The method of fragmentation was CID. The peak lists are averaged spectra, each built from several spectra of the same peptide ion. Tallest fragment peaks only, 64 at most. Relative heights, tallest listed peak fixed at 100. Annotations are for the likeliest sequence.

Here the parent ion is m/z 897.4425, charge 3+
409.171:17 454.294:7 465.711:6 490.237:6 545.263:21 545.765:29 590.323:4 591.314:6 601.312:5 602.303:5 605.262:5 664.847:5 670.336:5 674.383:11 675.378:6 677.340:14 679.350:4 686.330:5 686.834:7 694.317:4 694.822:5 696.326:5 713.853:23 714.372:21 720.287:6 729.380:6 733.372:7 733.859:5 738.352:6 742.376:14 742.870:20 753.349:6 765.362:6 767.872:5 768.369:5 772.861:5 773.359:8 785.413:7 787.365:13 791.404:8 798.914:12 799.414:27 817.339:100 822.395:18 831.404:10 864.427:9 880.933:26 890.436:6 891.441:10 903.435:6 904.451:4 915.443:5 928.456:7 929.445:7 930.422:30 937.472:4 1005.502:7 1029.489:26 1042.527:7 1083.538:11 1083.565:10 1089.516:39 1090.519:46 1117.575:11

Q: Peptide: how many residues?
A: 25 amino acid residues.

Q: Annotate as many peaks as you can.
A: 490.24 -> y4; 605.26 -> y5; 720.29 -> y6; 817.34 -> y7; 409.17 -> y7^2; 930.42 -> y8; 465.71 -> y8^2; 1029.49 -> y9; 694.32 -> y13^2; 787.37 -> y14^2; 454.29 -> b5; 674.38 -> b7; 903.44 -> b9; 1117.58 -> b11; 753.35 -> y7-CH4SO; 891.44 -> precursor-H2O^3; 675.38 -> b7 isotope; 694.82 -> y13^2 isotope; 904.45 -> b9 isotope

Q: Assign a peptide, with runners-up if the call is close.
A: LGGLIGYDNTLWN(+0.98)GSVVLPDDAPM(+15.99)R (prob. 0.98)

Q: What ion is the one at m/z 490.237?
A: Ion: y4. m/z: 490.237. Corresponds to the last 4 residues (APMR), charge 1+.

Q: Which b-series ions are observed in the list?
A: b5, b7, b9 and b11.